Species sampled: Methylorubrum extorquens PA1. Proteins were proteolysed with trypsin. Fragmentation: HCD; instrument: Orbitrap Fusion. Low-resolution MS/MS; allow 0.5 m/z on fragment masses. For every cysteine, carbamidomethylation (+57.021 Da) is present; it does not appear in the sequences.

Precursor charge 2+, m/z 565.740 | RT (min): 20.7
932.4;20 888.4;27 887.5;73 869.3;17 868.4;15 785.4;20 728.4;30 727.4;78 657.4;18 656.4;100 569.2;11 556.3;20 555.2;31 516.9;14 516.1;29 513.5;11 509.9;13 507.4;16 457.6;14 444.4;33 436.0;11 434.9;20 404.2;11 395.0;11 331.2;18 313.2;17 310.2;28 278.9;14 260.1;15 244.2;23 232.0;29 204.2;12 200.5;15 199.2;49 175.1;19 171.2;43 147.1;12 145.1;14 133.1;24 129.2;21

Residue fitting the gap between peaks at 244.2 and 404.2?
Observed 160.0, residue mass 160.0, matched to cysteine (C) with carbamidomethylation.

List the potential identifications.
SGVCATCYGR - 99%

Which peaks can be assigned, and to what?
b2 (145.1), y1 (175.1), b3 (244.2), b4 (404.2), y7++ (444.4), y4 (555.2), y5 (656.4), y5 iso1 (657.4), y6 (727.4), y6 iso1 (728.4), y7-H2O (869.3), y7 (887.5), y7 iso1 (888.4)

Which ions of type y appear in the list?
y1, y4, y5, y6 and y7.